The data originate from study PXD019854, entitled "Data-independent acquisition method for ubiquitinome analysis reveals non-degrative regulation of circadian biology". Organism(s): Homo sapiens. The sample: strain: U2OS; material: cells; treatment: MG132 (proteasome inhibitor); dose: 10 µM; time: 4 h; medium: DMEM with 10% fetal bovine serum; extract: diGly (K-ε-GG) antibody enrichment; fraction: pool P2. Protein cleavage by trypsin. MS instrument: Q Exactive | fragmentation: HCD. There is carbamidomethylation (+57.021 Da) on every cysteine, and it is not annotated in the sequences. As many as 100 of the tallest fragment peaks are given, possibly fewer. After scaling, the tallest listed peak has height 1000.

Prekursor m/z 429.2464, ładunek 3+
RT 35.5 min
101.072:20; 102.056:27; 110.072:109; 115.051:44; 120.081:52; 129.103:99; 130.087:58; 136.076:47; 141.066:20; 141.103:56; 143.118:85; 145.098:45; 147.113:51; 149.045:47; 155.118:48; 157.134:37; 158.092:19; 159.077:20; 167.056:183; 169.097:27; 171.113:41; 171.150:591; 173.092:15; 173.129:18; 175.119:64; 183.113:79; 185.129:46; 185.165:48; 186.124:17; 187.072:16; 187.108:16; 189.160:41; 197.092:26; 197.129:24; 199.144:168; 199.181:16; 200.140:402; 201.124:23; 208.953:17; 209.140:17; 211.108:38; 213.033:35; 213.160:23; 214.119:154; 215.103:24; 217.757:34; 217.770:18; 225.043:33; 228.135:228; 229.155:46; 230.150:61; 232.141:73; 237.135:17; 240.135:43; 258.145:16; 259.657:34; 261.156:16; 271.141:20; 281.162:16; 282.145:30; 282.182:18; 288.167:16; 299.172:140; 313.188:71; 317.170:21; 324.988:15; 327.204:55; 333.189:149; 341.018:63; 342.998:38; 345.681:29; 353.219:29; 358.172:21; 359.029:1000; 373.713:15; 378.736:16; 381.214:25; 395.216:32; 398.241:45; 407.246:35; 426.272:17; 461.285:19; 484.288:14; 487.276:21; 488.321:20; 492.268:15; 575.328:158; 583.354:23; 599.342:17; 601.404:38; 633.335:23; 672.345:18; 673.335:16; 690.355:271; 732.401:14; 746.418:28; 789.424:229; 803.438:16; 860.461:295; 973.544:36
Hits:
* VVNLAVDK[+114.0429]TGR (firm)
Modifications: a diglycine remnant of ubiquitin on K8
Chemical formula: C54H96N18O18
Calculated mass: 1284.7150 Da
Precursor error: +1.8 ppm
Share of listed intensity explained: 36%
Protein: WD repeat-containing protein 3 (WDR3, Q9UNX4)
Organism: Homo sapiens
Observed mass: 1284.717 Da
Order not fixed by the main ion series: none
Labelled peaks:
y1-NH3	158.092
a2	171.150
y1	175.119
b2	199.144
y2	232.141
y4 2+	288.167
int. NLA	299.172
b3	313.188
int. VNL	327.204
y3	333.189
y5 2+	345.681
y6 2+	395.216
int. VNLA	398.241
b4	426.272
y8 2+	487.276
y4	575.328
y5-H2O	672.345
y5	690.355
y6	789.424
y7	860.461
y8	973.544